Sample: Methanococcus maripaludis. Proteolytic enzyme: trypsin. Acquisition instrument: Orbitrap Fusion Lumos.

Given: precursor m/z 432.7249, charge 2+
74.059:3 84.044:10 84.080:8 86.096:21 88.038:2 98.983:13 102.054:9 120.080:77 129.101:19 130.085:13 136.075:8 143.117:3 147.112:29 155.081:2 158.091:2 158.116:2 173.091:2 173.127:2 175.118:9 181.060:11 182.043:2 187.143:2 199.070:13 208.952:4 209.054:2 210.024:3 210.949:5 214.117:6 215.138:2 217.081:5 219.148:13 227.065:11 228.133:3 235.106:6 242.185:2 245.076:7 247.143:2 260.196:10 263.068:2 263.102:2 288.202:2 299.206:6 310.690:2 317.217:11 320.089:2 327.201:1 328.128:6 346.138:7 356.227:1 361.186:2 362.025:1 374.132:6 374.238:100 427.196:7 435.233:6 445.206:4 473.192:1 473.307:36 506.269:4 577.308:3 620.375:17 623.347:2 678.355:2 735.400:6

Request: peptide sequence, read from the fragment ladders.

The precursor ion (m/z 432.7249, charge 2+) has a neutral mass of 863.435 Da.

y series, C-terminal end first, starting from the mass of water plus a proton (19.018):
y1 147.112: +128.094 = K
y2 260.196: +113.084 = L/I
y3 317.217: +57.021 = G
y4 374.238: +57.021 = G
y5 473.307: +99.069 = V
y6 620.375: +147.068 = F
y7 735.400: +115.025 = D
Delta mass, final y ion to intact peptide (MH+): 129.04 = E

So the match is EDFVGGLK, and its mass works out to 863.439 Da. The steps do not tell L from I, so the letters chosen there are not shown by the ladders.

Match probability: 0.99
Fragment assignments: immonium E-H2O 84.04, immonium K-NH3 84.08, immonium L/I 86.10, immonium D 88.04, a1 102.05, immonium F 120.08, y1-H2O 129.10, y1-NH3 130.09, y1 147.11, VGG internal 214.12, a2 217.08, FV-CO internal 219.15, b2-H2O 227.07, GGL internal 228.13, DF-CO internal 235.11, y2-H2O 242.19, b2 245.08, FV internal 247.14, y2 260.20, DF internal 263.10, y3-H2O 299.21, y6 2+ 310.69, y3 317.22, VGGL internal 327.20, y4-H2O 356.23, FVGG internal 361.19, b3-H2O 374.13, y4 374.24, y5 473.31, y6 620.38, y7 735.40